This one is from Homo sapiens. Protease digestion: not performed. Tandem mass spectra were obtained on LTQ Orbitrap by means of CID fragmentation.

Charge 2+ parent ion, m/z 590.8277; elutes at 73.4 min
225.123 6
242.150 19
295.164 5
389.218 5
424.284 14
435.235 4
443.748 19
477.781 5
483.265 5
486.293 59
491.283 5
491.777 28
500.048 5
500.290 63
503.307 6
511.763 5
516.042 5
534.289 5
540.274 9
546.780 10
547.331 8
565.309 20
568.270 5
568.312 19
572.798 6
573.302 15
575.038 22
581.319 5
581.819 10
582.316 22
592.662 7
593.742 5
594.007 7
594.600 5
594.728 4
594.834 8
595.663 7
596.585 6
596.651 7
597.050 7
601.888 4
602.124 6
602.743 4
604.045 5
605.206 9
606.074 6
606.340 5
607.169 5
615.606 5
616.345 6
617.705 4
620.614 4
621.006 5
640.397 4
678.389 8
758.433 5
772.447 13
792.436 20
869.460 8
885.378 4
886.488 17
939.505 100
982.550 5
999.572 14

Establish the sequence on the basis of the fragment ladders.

The precursor's neutral mass is 1179.641 Da, given m/z 590.8277 and charge 2+.

From the C-terminus, the y series, with water plus one proton (19.018) as its origin:
y2 295.164: +276.146 = a gap, perhaps L/I + Y
y4 565.309: +270.145 = a gap, perhaps N + R
y5 678.389: +113.080 = L/I
y6 792.436: +114.047 = N
y7 939.505: +147.069 = F
Spacing between the final y ion and MH+: 241.14 = a gap, perhaps L/I + Q

b series, reading in from the N-terminus, initial value a proton (1.007):
b2 242.150: +241.143 = a gap, perhaps L/I + Q
b3 389.218: +147.068 = F
b5 616.345: +227.127 = a gap, perhaps A + R, or L/I + N, or Q + V
b6 772.447: +156.102 = R
b7 886.488: +114.041 = N
b8 999.572: +113.084 = L/I
(MH+ - H2O) less the final b ion: 163.07 = Y

Combined: [241.143]FNLRNLY. These steps give only the mass of each gap. L is written for L/I.

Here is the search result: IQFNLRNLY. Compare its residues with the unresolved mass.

The gap of 241.143 is IQ, calculated 241.143.
The whole peptide comes to 1179.640 Da, against 1179.641 measured.

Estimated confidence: near certain
Fragment matches: 295.164 [y(2) +LY] | 565.309 [y(4) +RN] | 678.389 [y(5) +L] | 792.436 [y(6) +N] | 939.505 [y(7) +F] | 534.289 [y(8)^2 +Q] | 242.150 [b(2) +IQ] | 389.218 [b(3) +F] | 616.345 [b(5) +NL] | 772.447 [b(6) +R] | 886.488 [b(7) +N] | 443.748 [b(7)^2] | 999.572 [b(8) +L] | 500.290 [b(8)^2] | 225.123 [b(2)-17] | 869.460 [b(7)-17] | 435.235 [b(7)-17^2] | 982.550 [b(8)-17] | 491.283 [b(8)-18^2] | 491.777 [b(8)-17^2] | 581.819 [p-18^2] | 582.316 [p-17^2]